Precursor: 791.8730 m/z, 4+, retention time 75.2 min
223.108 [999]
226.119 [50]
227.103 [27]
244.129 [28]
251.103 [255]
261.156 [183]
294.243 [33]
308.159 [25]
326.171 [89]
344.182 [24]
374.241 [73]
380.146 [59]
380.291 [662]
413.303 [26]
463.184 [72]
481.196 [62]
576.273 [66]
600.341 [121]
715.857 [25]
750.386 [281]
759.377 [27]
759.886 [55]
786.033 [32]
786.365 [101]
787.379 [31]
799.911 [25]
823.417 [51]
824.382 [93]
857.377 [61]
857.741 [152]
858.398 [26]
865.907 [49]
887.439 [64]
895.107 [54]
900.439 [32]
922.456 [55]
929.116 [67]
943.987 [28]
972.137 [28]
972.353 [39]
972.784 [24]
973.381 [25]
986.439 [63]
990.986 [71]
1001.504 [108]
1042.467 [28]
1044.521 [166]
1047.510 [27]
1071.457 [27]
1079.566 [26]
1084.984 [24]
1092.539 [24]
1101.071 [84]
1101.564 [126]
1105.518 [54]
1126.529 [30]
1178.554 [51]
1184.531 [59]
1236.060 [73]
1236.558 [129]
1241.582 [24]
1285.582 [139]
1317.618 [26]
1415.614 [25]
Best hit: SYETLVDFDNHLDDIRNDWTNPEINK as its M+1 isotope
Confidence: 0.80
Close rivals: SYETLVDFDNHLDDIRN(+0.98)DWTNPEINK (0.05)
Protein match: ER membrane protein complex subunit 8 (EMC8, O43402) | Precursor neutral mass: 3163.463 Da (M+1 peak)
Peak identities under the best match:
a2: 223.108
y12(2+): 750.386
b2: 251.103
y2: 261.156
y21(2+): 1285.582
y20(2+)+i: 1236.558
y5: 600.341
y8: 1001.504
y19(3+)+i: 786.365
y20(3+): 824.382
internal-ETL-H2O: 326.171
y3: 374.241
y20(2+): 1236.060
b4-H2O: 463.184
b5-H2O: 576.273
b4: 481.196
b10: 1184.531
b3: 380.146
y22(3+): 895.107
y19(2+): 1178.554
y19(3+): 786.033
precursor-NH3(4+): 787.379
y2-NH3: 244.129
y17(2+): 1047.510
internal-PE: 227.103
internal-ETL: 344.182

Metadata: The biological material was derived from Homo sapiens. Protein cleavage by trypsin. Fragmentation was done with HCD.